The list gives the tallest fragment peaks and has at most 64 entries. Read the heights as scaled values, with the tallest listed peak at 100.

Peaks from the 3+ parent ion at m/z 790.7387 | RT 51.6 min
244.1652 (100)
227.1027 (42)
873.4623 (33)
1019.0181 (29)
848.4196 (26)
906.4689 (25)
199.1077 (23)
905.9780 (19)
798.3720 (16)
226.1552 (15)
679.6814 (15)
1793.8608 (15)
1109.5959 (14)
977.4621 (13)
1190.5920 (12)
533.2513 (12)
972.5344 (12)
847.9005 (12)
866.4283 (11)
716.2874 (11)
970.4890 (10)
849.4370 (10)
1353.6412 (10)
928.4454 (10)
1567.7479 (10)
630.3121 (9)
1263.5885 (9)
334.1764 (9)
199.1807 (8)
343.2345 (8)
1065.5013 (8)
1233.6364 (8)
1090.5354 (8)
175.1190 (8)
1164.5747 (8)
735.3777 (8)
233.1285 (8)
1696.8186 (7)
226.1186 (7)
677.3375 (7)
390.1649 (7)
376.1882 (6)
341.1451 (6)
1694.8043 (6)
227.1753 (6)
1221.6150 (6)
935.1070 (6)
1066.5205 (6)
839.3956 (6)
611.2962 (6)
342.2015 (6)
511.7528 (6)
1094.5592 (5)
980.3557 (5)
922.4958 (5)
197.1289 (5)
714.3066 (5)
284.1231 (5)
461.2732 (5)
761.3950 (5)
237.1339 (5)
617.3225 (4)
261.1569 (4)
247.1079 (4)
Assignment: LGYPEGGPYDVIHVGASSEVVPK, 90%
Formula: C108H164N26O34; Theoretical neutral mass: 2369.1903 Da; Precursor mass error: +1.7 ppm; From protein: protein-L-isoaspartate(D-aspartate) O-methyltransferase (LOC103505939, A0A3Q0IL08); Residues whose order the peaks leave open: L1-Y3, G6-I12, G15-V20, P22-K23
Ions assigned: y2-H2O at 226.1552 | y2 at 244.1652 | int PEG at 284.1231 | b3 at 334.1764 | int PEGG at 341.1451 | y3 at 343.2345 | int YPE at 390.1649 | y20^3+ at 679.6814 | y9 at 873.4623 | y18^2+ at 905.9780 | y19^2+ at 970.4890 | y10 at 972.5344 | y20^2+ at 1019.0181 | y11 at 1109.5959 | b17-H2O at 1694.8043

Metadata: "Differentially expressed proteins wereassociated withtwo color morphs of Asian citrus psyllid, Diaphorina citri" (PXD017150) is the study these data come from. Source species: Diaphorina citri. Digestion of the proteins employed trypsin. MS/MS acquired on Q Exactive.